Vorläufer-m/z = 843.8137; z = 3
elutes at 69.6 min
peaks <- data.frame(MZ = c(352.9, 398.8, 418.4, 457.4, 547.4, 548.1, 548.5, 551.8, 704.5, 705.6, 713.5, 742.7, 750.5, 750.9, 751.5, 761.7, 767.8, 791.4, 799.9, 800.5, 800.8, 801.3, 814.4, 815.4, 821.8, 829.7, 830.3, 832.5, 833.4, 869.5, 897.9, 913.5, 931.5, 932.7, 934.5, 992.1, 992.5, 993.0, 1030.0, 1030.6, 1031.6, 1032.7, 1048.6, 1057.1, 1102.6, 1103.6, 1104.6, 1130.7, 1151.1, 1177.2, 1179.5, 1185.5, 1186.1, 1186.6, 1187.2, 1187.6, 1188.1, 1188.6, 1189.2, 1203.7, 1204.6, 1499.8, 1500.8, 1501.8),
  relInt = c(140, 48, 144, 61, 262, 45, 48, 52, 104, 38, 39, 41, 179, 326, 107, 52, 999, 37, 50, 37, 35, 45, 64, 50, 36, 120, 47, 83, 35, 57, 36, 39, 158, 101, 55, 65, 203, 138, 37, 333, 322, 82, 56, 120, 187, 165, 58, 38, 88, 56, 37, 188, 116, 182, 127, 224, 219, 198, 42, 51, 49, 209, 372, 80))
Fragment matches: 704.5: y3, 352.9: y3 2+, 1102.6: y6, 551.8: y6 2+, 1203.7: y7, 1499.8: y10, 750.5: y10 2+, 799.9: y11 2+, 992.5: y15 2+, 418.4: b1, 547.4: b2, 832.5: b5, 931.5: b6, 1030.6: b7, 713.5: b4-H2O, 814.4: b5-H2O, 705.6: y3 isotope, 833.4: b5 isotope, 932.7: b6 isotope, 1103.6: y6 isotope
Assignment: (+304.21)-IEPSTVVPAQTPWDK(+304.21)PR (99%)
Calculated mass: 2528.4248 Da; Mass error: -2.2 ppm; Share of listed intensity explained: 33%; Bonds covered: 8 of 16; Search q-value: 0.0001; Protein match: Presequence protease, mitochondrial (PITRM1, Q5JRX3); Precursor neutral mass: 2528.419 Da; Residues the ladder does not order: P3-T5, P8-Q10, P12-D14, K15-R17

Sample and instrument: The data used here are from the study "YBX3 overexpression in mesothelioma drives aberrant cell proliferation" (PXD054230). Sample origin: Homo sapiens. The sample: material: cultured cells; mixed conditions: mesothelioma patient-derived cell lines 7T, 8T, 13T and healthy primary control cells. Digestion of the proteins employed trypsin. Spectra were recorded on Orbitrap Fusion Lumos using CID fragmentation. Fragment masses are of low resolution, good to about 0.5 m/z.